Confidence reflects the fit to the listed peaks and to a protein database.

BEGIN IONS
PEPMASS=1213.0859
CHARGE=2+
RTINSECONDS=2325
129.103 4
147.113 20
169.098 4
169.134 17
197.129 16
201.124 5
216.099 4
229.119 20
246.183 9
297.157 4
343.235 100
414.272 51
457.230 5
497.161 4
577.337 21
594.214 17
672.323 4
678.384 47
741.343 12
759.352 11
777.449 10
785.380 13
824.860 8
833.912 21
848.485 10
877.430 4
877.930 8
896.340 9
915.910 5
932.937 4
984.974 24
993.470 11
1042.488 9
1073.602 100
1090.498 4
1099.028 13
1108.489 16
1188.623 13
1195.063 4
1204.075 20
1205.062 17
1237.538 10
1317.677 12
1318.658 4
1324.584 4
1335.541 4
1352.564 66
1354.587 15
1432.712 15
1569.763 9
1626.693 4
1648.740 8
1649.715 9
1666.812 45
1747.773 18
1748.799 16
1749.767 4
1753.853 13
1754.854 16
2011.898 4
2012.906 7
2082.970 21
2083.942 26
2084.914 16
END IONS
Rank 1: VELDSQSPHDEDPQAVTYAPVK, 99%
Modifications: none
Theoretical neutral mass: 2424.1445 Da
Organism: Homo sapiens
Precursor neutral mass: 2424.157 Da
Labelled peaks: 1073.602 is y10 | 343.235 is y3 | 1352.564 is b12 | 414.272 is y4 | 678.384 is y6 | 1666.812 is y15 | 2083.942 is y19 | 984.974 is y18^2+ | 577.337 is y5 | 833.912 is y15^2+ | 1204.075 is precursor-18^2+ | 147.113 is y1 | 229.119 is b2 | 1747.773 is b16 | 594.214 is int PHDED | 169.134 is int PV-28 | 1754.854 is y16 isotope | 1108.489 is b10 | 197.129 is int PV | 1432.712 is y13 | 1753.853 is y16 | 1188.623 is y11 | 785.380 is y14^2+ | 1099.028 is y20^2+ | 741.343 is b7-18 | 1317.677 is y12 | 993.470 is b9 | 759.352 is b7 | 848.485 is y8 | 1237.538 is b11 | 777.449 is y7 | 1569.763 is y14 | 1042.488 is y19^2+ | 246.183 is y2 | 824.860 is b15^2+ | 877.930 is y16^2+ isotope | 2012.906 is b18 isotope | 915.910 is b17-18^2+ | 457.230 is b4 | 201.124 is a2 | 1335.541 is b12-17 | 129.103 is y1-18 | 2011.898 is b18 | 877.430 is y16^2+ | 497.161 is int HDED | 932.937 is y17-17^2+ | 297.157 is int PQA | 1090.498 is b20^2+ | 169.098 is int AP | 216.099 is int SQ | 672.323 is b6

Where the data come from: Source organism: Homo sapiens. Proteins were digested with trypsin. Fragmentation technique: HCD.